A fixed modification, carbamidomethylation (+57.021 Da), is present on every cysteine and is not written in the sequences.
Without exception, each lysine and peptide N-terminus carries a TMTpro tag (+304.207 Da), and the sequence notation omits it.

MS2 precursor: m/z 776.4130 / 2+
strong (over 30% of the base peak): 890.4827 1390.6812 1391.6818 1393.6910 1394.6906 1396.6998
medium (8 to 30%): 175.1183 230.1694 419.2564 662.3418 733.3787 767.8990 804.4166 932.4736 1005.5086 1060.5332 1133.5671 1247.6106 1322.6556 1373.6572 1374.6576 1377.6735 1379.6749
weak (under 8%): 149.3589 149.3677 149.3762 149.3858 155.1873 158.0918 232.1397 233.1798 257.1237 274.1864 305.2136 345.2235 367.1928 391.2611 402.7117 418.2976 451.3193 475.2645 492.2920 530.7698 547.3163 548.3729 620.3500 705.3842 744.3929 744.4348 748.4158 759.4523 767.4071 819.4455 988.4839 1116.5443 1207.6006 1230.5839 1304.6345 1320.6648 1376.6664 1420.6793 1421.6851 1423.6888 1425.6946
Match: NQDAAQQFLGR
Confidence: 99%
Alternatives: none found
Modifications: only the fixed ones
Theoretical neutral mass: 1550.8126 Da
Precursor mass error: -0.7 ppm
Backbone bonds with an ion: 10 of 10
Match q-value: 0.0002
Protein match: Spectrin beta chain, non-erythrocytic 2 (SPTBN2, O15020)
Position in protein: 1263-1273
Species: Homo sapiens
Measured neutral mass: 1550.811 Da
Order not shown by the fragments: none
Fragment matches: 158.0918: y_1-NH3+ | 175.1183: y_1+ | 232.1397: y_2+ | 305.2136: intact tag | 345.2235: y_3+ | 391.2611: a_1+ | 419.2564: b_1+ | 475.2645: y_4-NH3+ | 492.2920: y_4+ | 547.3163: b_2+ | 620.3500: y_5+ | 662.3418: b_3+ | 705.3842: a_4+ | 733.3787: b_4+ | 748.4158: y_6+ | 767.4071: precursor-H2O++ | 767.8990: precursor-NH3++ | 804.4166: b_5+ | 819.4455: y_7+ | 890.4827: y_8+ | 932.4736: b_6+ | 988.4839: y_9-NH3+ | 1005.5086: y_9+ | 1060.5332: b_7+ | 1116.5443: y_10-NH3+ | 1133.5671: y_10+ | 1207.6006: b_8+

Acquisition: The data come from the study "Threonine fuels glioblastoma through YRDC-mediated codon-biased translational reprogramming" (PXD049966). The biological source of the sample is Homo sapiens. Cell pellets lysed in NP-40 buffer with protease and phosphatase inhibitors; 50 µg protein trypsin-digested, TMTpro labelled, fractionated, and analysed on an Orbitrap Fusion Lumos with MS2 acquisition. The protein sample was treated with trypsin for digestion. Precursors were fragmented using HCD; instrument: Orbitrap Fusion Lumos.